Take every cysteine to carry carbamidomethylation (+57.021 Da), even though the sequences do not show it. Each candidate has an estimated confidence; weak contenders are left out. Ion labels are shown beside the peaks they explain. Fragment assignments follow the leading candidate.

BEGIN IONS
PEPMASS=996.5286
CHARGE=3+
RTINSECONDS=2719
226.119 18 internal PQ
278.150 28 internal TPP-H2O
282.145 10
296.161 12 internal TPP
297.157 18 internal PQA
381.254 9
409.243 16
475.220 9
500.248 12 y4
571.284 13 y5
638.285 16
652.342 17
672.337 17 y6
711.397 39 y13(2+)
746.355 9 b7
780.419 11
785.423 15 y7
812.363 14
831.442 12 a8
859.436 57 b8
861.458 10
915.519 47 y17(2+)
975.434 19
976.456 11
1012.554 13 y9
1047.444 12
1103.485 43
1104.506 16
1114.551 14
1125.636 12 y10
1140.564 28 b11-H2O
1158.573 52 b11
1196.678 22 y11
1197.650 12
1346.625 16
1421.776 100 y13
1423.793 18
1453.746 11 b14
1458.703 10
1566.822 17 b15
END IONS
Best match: KSGAESWLPTTPPTIPQALNIITAHSEK - strong, 90%
Chemical formula: C134H215N35O42; Precursor mass error: -4.2 ppm; Intensity explained: 66%; Backbone bonds with an ion: 12 of 27; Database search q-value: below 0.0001; From protein: Protein ecdysoneless homolog (ECD, O95905); Residues the ladder does not order: K1-W7, P9-T11, P12-T14, P16-Q17, N20-I21, H25-K28

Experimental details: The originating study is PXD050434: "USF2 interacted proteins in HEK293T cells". The analysed material came from Homo sapiens. Recorded for this sample: strain: HEK293T; material: cells; genotype: overexpression of GFP-USF2; treatment: GFP-Trap pull-down (bait GFP-USF2); extract: GFP-Trap eluate. The peptides come from proteins digested with trypsin. The instrument was Orbitrap Exploris 240, and the fragmentation method was HCD.